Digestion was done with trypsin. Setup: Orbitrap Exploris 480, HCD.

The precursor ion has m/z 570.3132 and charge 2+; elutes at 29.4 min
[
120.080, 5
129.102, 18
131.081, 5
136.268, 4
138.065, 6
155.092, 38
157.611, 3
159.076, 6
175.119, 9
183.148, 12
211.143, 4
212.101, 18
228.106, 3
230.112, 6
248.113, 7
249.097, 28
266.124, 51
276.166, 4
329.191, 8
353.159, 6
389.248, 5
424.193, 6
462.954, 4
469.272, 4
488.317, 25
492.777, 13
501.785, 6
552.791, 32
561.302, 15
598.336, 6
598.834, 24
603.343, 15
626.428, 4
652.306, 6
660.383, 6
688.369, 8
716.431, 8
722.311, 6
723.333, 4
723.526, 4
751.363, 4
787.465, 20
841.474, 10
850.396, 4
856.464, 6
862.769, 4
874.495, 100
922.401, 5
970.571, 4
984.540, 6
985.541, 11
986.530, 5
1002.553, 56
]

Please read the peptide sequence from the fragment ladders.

Precursor (2+) at m/z 570.3132: neutral mass 1138.612 Da.

y series (read from the C-terminus; start 19.018, water plus a proton):
y1 175.119: +156.101 = R
y2 276.166: +101.047 = T
y3 389.248: +113.082 = L/I
y4 488.317: +99.069 = V
y5 603.343: +115.026 = D
y6 716.431: +113.088 = L/I
y7 787.465: +71.034 = A
y8 874.495: +87.030 = S
y9 1002.553: +128.058 = Q
Last y ion to MH+: 137.07 = H

b series, reading in from the N-terminus, initial value a proton (1.007):
b2 266.124: +265.117 = tentatively H + Q, order unknown
b3 353.159: +87.035 = S
b4 424.193: +71.034 = A
b6 652.306: +228.113 = tentatively D + L/I, or E + V, or M + P, order unknown
b7 751.363: +99.057 = V
Spacing between the final b ion and MH+ minus water: 370.25 = a stretch that the mass alone does not identify

Result: HQSALDVLTR, 1138.609 Da (calculated). These steps cannot tell L from I.

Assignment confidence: 0.99
Fragment ions: int SA-CO 131.08, int SA 159.08, y1 175.12, b2-H2O 248.11, b2-NH3 249.10, b2 266.12, y2 276.17, b3 353.16, y3 389.25, b4 424.19, y4 488.32, y9-H2O 2+ 492.78, y9 2+ 501.79, prec-H2O 2+ 561.30, y5 603.34, b6 652.31, y6 716.43, b7 751.36, y7 787.47, y8 874.50, y9-H2O 984.54, y9 1002.55